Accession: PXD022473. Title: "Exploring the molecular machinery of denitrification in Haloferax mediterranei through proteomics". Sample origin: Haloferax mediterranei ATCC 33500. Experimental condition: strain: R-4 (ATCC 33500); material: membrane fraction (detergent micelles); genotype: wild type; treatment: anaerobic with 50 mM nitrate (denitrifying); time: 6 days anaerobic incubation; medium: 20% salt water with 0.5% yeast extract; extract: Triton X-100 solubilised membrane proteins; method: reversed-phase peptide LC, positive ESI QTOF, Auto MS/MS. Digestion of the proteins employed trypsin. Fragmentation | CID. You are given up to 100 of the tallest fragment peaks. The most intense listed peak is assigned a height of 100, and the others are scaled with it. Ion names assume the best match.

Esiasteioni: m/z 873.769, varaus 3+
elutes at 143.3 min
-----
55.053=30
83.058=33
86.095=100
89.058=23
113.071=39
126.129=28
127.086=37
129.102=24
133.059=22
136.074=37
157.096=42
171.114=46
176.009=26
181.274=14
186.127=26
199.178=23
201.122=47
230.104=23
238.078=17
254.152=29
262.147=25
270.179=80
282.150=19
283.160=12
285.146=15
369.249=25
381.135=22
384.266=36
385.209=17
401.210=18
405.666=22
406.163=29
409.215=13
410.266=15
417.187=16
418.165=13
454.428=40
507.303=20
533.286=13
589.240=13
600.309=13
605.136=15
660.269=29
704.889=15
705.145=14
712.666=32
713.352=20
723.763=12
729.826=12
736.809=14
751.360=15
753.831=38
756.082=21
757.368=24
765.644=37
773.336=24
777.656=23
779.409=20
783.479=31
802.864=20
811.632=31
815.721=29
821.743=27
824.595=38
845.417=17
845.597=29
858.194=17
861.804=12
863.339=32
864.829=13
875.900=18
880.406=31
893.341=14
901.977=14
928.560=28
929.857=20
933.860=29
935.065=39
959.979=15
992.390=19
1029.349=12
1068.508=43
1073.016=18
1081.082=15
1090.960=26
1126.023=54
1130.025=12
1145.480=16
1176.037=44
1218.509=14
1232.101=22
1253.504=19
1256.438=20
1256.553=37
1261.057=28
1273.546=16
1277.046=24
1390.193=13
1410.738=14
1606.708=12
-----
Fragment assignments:
533.286  y4+
1068.508  y18++
1126.023  y19++
1232.101  y21++
157.096  b1+
270.179  b2+
369.249  b3+
129.102  a1+
86.095  immonium L/I
136.074  immonium Y
Peptide candidates:
1) [+43.0058]-IIVDAFDNLVDAYETHNLPNFR (0.30)
2) other (0.70)
Observed mass: 2618.285 Da